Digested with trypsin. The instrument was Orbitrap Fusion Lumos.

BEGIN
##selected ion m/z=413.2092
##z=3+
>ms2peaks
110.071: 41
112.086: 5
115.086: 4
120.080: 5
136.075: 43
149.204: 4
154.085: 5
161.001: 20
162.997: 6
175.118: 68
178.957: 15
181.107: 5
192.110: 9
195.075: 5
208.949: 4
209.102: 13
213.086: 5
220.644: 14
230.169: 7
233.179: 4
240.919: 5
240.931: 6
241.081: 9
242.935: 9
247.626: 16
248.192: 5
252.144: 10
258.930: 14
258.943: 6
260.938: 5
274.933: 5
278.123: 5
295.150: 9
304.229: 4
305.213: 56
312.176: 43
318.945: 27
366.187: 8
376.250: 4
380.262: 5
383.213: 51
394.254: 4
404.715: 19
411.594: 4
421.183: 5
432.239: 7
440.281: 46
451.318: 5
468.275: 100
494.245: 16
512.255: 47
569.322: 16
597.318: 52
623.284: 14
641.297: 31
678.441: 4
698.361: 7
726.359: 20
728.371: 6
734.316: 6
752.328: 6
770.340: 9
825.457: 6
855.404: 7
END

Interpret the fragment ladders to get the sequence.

Precursor m/z 413.2092, charge 3+, neutral mass 1236.606 Da.

y ladder as read from the C-terminus, with water plus a proton (19.018) as the base:
y1 175.118: +156.100 = R
y2 312.176: +137.058 = H
y3 383.213: +71.037 = A
y4 512.255: +129.042 = E
y5 641.297: +129.042 = E
y6 770.340: +129.043 = E
Intact peptide (MH+) less the final y ion: 467.27 = Y with the terminal +304.21

b series (read from the N-terminus; start 1.007, a proton):
b1 468.275: +467.268 = Y with the terminal +304.21
b2 597.318: +129.043 = E
b3 726.359: +129.041 = E
b4 855.404: +129.045 = E
Going from the last b ion to the whole peptide (MH+ minus water): 364.20 = unidentified residues

The peptide [+304.2071]-YEEEAHR is the match, with a theoretical mass of 1236.606 Da.

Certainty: almost certain, 99%
Assignments:
ion	m/z
y1 +R	175.118
y2 +H	312.176
y3 +A	383.213
y3++	192.110
y4 +E	512.255
y5 +E	641.297
y6 +E	770.340
b1 +[+304.2071]-Y	468.275
b2 +E	597.318
b3 +E	726.359
b4 +E	855.404
y2-NH3	295.150
y3-NH3	366.187
y4-H2O	494.245
y4-H2O++	247.626
y5-H2O	623.284
y6-H2O	752.328
a1	440.281
a2	569.322
a3	698.361
int(AH-CO)	181.107
int(AH)	209.102
immonium H	110.071
immonium R-NH3	112.086
immonium Y	136.075
whole tag	305.213